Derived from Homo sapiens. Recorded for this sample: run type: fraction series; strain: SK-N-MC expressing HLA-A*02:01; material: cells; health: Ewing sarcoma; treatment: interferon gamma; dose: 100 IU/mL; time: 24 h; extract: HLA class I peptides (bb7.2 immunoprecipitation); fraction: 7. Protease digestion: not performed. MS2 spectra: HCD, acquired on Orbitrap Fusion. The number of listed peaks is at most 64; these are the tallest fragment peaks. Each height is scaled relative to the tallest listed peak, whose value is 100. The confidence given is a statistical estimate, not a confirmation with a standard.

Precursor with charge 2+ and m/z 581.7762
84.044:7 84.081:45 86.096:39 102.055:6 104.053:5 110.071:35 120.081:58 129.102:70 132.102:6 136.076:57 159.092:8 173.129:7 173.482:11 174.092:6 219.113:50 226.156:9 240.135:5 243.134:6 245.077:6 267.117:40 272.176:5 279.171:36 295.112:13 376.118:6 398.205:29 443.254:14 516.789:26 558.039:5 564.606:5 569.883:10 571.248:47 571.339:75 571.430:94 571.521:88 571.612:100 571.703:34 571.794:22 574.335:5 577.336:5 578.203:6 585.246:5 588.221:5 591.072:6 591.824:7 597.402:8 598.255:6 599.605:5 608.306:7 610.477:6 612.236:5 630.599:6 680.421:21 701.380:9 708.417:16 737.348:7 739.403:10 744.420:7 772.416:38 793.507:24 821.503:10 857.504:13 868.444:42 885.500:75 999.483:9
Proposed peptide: FM[Oxidation]EEVLEHL
P(correct): 90%
Formula: C52H79N11O17S; Calculated mass: 1161.5376 Da; Intensity explained: 20%; Backbone bonds with an ion: 4 of 8; Source protein: Coiled-coil domain-containing protein 112 (CCDC112, Q8NEF3); Position in protein: 188-196; Observed mass: 1161.538 Da
Peak annotations: 84.044 imm(E-H2O), 86.096 imm(L/I), 102.055 imm(E), 104.053 imm(M), 110.071 imm(H), 120.081 imm(F), 132.102 y1+, 267.117 a2+, 295.112 b2+, 398.205 y3+, 739.403 y6+, 868.444 y7+